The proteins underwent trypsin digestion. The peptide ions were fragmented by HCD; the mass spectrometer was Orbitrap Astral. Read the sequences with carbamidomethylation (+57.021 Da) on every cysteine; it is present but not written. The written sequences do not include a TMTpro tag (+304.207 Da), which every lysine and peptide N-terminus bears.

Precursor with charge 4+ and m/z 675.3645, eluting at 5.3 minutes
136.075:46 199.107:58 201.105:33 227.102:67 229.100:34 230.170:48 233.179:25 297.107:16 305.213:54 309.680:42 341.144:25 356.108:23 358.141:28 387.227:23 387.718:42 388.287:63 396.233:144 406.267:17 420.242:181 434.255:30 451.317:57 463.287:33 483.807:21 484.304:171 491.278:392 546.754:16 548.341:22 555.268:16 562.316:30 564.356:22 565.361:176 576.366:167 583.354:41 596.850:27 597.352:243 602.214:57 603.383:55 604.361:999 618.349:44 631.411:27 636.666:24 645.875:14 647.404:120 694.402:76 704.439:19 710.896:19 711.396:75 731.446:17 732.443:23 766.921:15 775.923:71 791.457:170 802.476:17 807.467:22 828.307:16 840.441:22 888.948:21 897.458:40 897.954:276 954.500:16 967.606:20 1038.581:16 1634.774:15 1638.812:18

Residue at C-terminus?
Lysine, i.e. K.

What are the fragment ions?
y1 +K 451.317, y2 +N 565.361, y3 +E 694.402, y4 +P 791.457, y4(2+) 396.233, y11 1634.774, b1 +E 434.255, b3 +TK 967.606, b3(2+) 484.304, b5(2+) +PE 597.352, b6(2+) +P 645.875, b7(2+) +M 711.396, b8(2+) +E 775.923, b9(2+) +E 840.441, b10(2+) +D 897.954, b11(2+) +L 954.500, y2-17 548.341, y4-18(2+) 387.227, y4-17(2+) 387.718, b8-18(2+) 766.921, b10-18(2+) 888.948, int(PEN) 341.144, int(EPM) 358.141, int(PMEED) 602.214, int(TKP) 631.411, whole tag 305.213

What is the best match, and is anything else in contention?
ETKPEPMEEDLPENK
Probability: 0.99

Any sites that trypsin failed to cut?
No.

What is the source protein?
Stress-induced-phosphoprotein 1 (STIP1, P31948), residues 208 to 222.

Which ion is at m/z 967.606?
m/z 967.606 is assigned as b3, that is, the first 3 residues (ETK), charge 1+.

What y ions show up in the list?
y1, y2, y3, y4 and y11.